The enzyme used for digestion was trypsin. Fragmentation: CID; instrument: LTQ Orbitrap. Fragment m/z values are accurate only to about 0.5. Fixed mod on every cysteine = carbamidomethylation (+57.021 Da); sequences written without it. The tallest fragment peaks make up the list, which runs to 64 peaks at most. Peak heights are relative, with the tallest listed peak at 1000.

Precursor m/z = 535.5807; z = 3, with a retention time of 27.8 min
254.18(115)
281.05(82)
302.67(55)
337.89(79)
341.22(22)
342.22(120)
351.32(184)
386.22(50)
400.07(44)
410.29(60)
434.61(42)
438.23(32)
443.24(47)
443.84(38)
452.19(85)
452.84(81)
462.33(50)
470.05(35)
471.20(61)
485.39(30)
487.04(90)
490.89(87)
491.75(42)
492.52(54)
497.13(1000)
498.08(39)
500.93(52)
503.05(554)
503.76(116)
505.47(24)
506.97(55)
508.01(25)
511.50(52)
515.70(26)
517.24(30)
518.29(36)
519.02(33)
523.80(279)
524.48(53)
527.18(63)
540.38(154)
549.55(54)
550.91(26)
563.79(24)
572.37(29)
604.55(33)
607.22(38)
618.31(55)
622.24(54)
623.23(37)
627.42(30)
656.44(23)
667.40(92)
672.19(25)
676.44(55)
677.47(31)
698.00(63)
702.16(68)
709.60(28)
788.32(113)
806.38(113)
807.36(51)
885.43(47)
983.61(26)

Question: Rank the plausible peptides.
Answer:
#1 RPSS[+79.9663]PPPPSCSSLR 0.90
#2 RPS[+79.9663]SPPPPSCSSLR 0.05
The peaks do not settle the modification site.

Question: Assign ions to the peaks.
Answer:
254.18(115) b2
281.05(82) ?
302.67(55) ?
337.89(79) ?
341.22(22) b3
342.22(120) ?
351.32(184) b7-H3PO4++
386.22(50) ?
400.07(44) ?
410.29(60) b4-H3PO4
434.61(42) ?
438.23(32) ?
443.24(47) ?
443.84(38) ?
452.19(85) y8++
452.84(81) ?
462.33(50) y4
470.05(35) ?
471.20(61) ?
485.39(30) ?
487.04(90) ?
490.89(87) ?
491.75(42) ?
492.52(54) ?
497.13(1000) ?
498.08(39) ?
500.93(52) y9++
503.05(554) parent-H3PO4+++
503.76(116) ?
505.47(24) ?
506.97(55) ?
508.01(25) ?
511.50(52) ?
515.70(26) ?
517.24(30) ?
518.29(36) ?
519.02(33) ?
523.80(279) ?
524.48(53) ?
527.18(63) ?
540.38(154) y10-H2O++
549.55(54) ?
550.91(26) ?
563.79(24) ?
572.37(29) b10++
604.55(33) ?
607.22(38) ?
618.31(55) ?
622.24(54) y5
623.23(37) ?
627.42(30) ?
656.44(23) ?
667.40(92) ?
672.19(25) ?
676.44(55) ?
677.47(31) ?
698.00(63) ?
702.16(68) b6
709.60(28) ?
788.32(113) y7-H2O
806.38(113) y7
807.36(51) y7 isotope
885.43(47) ?
983.61(26) ?

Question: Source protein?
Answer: Zinc finger protein 318 (Znf318, Q99PP2), residues 38 to 51.

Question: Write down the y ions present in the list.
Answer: y4, y5, y7, y8 and y9.

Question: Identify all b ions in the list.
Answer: b2, b3, b6 and b10.